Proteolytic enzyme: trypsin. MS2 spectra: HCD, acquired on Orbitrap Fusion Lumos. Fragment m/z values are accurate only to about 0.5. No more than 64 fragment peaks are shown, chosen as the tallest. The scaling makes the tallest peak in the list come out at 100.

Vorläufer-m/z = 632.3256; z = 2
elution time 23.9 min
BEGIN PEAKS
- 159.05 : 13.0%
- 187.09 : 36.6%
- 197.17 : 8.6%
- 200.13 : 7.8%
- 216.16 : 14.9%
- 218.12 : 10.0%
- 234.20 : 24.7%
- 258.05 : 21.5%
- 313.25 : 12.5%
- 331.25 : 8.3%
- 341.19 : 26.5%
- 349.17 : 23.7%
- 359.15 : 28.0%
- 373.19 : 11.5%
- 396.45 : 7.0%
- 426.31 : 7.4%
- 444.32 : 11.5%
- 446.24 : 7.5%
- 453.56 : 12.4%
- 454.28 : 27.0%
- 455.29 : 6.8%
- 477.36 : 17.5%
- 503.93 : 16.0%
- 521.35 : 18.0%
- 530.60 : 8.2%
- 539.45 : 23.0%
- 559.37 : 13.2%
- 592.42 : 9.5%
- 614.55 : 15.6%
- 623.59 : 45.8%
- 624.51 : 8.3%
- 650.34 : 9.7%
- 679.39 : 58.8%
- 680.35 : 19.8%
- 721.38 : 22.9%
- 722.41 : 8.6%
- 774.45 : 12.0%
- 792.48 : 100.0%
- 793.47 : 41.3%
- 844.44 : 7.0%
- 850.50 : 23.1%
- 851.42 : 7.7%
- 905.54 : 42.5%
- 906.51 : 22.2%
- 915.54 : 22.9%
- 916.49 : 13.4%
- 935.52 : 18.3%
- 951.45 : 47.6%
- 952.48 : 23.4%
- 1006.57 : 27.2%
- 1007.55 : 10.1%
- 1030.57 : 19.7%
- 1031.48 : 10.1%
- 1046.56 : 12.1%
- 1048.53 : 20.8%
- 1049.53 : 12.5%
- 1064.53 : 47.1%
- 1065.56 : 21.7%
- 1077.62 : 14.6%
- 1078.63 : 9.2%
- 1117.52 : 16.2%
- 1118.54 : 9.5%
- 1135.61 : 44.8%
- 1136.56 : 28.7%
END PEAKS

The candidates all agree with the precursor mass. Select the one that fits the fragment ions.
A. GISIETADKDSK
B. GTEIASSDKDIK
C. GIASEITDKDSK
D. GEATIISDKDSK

D, sequence GEATIISDKDSK. In terms of matched b and y ions, the counts are 11 for A, 5 for B, 9 for C and 20 for D.

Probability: 99%
Matched peaks: a(2) = 159.05; b(2) = 187.09; y(2)-H2O = 216.16; y(2) = 234.20; b(3) = 258.05; b(4)-H2O = 341.19; y(3) = 349.17; b(4) = 359.15; a(5) = 444.32; y(8)++ = 453.56; b(5)-H2O = 454.28; y(4) = 477.36; y(9)++ = 503.93; y(10)++ = 539.45; y(5) = 592.42; precursor-H2O++ = 623.59; y(6) = 679.39; y(6) isotope = 680.35; y(7)-H2O = 774.45; y(7) = 792.48; y(7) isotope = 793.47; y(8) = 905.54; y(8) isotope = 906.51; b(9) = 915.54; b(9) isotope = 916.49; y(9) = 1006.57; y(9) isotope = 1007.55; b(10) = 1030.57; b(10) isotope = 1031.48; y(10) = 1077.62; y(10) isotope = 1078.63; b(11) = 1117.52; b(11) isotope = 1118.54